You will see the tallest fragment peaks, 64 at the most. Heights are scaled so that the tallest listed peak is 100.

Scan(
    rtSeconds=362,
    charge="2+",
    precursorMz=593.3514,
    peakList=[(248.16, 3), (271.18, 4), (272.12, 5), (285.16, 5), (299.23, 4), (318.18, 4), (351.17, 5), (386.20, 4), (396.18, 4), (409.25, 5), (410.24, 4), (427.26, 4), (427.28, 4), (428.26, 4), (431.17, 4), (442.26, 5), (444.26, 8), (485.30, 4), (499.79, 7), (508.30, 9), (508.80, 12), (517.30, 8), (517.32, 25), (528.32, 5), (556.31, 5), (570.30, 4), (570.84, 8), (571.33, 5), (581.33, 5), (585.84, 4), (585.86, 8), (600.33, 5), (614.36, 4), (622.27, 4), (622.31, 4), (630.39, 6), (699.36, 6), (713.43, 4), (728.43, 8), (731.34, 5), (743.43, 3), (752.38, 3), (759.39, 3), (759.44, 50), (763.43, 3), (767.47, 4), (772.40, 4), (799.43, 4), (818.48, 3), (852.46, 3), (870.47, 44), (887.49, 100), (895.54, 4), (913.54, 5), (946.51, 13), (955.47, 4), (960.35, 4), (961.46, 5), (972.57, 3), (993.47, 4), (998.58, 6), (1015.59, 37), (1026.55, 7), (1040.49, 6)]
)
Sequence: (cam)-IKQEITQLR
Probability correct: 0.80
Other candidates: none
Explained peaks: 271.18 y2-NH3 | 386.20 int. KQE | 409.25 b3-H2O | 410.24 b3-NH3 | 427.26 b3 | 444.26 y7 2+ | 499.79 y8-NH3 2+ | 508.30 y8 2+ | 517.32 y4 | 556.31 b4 | 630.39 y5 | 759.44 y6 | 870.47 y7-NH3 | 887.49 y7 | 998.58 y8-NH3 | 1015.59 y8

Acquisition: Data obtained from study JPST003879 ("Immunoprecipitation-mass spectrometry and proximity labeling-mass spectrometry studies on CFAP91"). Sample from Mus musculus. Experimental condition: method: nanoLC-MS/MS, timsTOF Pro. Digest: trypsin.